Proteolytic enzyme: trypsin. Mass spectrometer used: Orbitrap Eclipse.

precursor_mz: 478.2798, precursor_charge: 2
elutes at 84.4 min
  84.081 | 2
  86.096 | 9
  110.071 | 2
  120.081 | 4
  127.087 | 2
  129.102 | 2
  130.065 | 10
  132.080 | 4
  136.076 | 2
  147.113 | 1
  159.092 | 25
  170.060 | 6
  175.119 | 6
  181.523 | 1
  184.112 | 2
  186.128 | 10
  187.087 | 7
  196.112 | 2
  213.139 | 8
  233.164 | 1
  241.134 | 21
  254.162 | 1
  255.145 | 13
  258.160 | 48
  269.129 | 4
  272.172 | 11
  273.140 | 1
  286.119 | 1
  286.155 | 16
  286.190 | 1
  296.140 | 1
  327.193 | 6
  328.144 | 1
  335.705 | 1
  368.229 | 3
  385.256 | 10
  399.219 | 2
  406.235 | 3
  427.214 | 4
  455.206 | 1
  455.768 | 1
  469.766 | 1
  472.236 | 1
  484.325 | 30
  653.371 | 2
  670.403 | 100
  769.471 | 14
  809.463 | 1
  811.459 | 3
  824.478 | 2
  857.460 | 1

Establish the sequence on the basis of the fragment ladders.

The 2+ precursor at m/z 478.2798 corresponds to a neutral mass of 954.545 Da.

y ladder, starting at 19.018 for water plus a proton, read from the C-terminus:
y1 175.119: +156.101 = R
y2 272.172: +97.053 = P
y3 385.256: +113.084 = L/I
y4 484.325: +99.069 = V
y5 670.403: +186.078 = W
y6 769.471: +99.068 = V
From the final y ion to the whole peptide (MH+): 186.08 = W

We read the b series from the N-terminus, starting from a proton (1.007):
b2 286.155: +285.148 = a gap that may be E + R, or V + W (this step gives no order)
b3 472.236: +186.081 = W

This spectrum was matched to WVWVIPR, which has a computed mass of 954.544 Da. Telling L from I takes more than these masses.

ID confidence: 0.99
What each peak is: 86.096 [imm L/I] | 159.092 [imm W] | 175.119 [y1] | 254.162 [y2-18] | 255.145 [y2-17] | 258.160 [a2] | 272.172 [y2] | 286.155 [b2] | 327.193 [y5-17^2] | 335.705 [y5^2] | 368.229 [y3-17] | 385.256 [y3] | 469.766 [precursor-17^2] | 472.236 [b3] | 484.325 [y4] | 653.371 [y5-17] | 670.403 [y5] | 769.471 [y6]